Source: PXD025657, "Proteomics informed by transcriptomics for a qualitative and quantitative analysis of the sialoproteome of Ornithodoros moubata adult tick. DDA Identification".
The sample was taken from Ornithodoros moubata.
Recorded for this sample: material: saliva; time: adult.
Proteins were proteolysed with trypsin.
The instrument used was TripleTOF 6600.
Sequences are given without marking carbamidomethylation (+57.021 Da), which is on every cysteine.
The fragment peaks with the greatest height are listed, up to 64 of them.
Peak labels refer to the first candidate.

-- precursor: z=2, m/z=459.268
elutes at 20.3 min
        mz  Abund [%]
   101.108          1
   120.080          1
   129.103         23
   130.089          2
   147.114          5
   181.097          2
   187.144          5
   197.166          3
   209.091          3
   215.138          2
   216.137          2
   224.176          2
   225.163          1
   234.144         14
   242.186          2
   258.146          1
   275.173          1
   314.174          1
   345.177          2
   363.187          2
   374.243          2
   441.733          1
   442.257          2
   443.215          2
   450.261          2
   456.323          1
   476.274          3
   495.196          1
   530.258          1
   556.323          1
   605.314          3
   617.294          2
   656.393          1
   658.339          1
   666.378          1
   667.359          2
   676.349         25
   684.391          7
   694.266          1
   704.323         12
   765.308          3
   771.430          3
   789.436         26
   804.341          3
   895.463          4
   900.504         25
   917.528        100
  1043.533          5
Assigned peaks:
147.11,y1 +K
234.14,y2 +S
363.19,y3 +E
476.27,y4 +L
605.31,y5 +E
676.35,y6 +A
789.44,y7 +L
242.19,b2 +KL
684.39,b6
771.43,b7 +S
129.10,y1-H2O
216.14,y2-H2O
345.18,y3-H2O
658.34,y6-H2O
224.18,b2-H2O
225.16,b2-NH3
666.38,b6-H2O
667.36,b6-NH3
101.11,a1
656.39,a6
450.26,precursor-H2O^2+
917.53,precursor
314.17,internal LAE
443.22,internal AELE
Rank 1: KLAELESK
Conf.: very high, 99%
PTMs: none
Elemental formula: C40H72N10O14
Calculated monoisotopic mass: 916.5229 Da
Explained intensity: 73%
Bond coverage: 7 of 7
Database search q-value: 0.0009
Source protein: Superoxide dismutase (A0A1Z5L9G8)
Observed mass: 916.521 Da